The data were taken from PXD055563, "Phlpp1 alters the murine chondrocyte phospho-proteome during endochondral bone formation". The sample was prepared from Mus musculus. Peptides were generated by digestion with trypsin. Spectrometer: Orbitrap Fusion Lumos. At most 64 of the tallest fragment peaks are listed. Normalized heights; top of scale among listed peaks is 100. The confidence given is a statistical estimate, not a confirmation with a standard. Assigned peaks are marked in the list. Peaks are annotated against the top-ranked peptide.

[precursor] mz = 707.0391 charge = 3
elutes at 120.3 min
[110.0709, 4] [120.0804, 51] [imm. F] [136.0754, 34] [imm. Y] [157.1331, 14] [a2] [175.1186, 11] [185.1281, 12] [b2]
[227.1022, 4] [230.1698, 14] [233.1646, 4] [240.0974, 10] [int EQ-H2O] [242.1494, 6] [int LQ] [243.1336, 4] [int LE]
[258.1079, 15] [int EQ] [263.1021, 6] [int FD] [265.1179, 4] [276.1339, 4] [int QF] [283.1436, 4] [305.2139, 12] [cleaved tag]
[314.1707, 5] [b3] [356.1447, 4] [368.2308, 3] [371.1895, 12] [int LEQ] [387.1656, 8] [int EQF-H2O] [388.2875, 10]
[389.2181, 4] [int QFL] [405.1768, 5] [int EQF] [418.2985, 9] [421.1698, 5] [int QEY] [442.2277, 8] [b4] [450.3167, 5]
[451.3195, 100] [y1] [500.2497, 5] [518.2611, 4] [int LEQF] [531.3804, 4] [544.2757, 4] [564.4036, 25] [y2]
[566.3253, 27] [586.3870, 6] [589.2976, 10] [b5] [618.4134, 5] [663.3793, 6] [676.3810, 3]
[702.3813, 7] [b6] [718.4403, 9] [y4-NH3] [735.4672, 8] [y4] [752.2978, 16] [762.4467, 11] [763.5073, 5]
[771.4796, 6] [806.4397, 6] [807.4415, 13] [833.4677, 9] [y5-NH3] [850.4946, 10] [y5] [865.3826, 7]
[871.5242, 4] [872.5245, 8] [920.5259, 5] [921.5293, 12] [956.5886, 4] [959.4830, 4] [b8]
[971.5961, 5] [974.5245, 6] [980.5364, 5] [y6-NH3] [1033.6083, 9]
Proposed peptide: ALEQFLQEYFDGNLK(tmtpro)
Confidence: 99%
Theoretical neutral mass: 2118.0958 Da | Precursor mass error: -0.2 ppm | Explained intensity: 62% | Backbone bonds with an ion: 10 of 14 | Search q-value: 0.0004 | From protein: Protein disulfide-isomerase A3 (Pdia3, P27773) | Taxon: Mus musculus | Precursor neutral mass: 2118.095 Da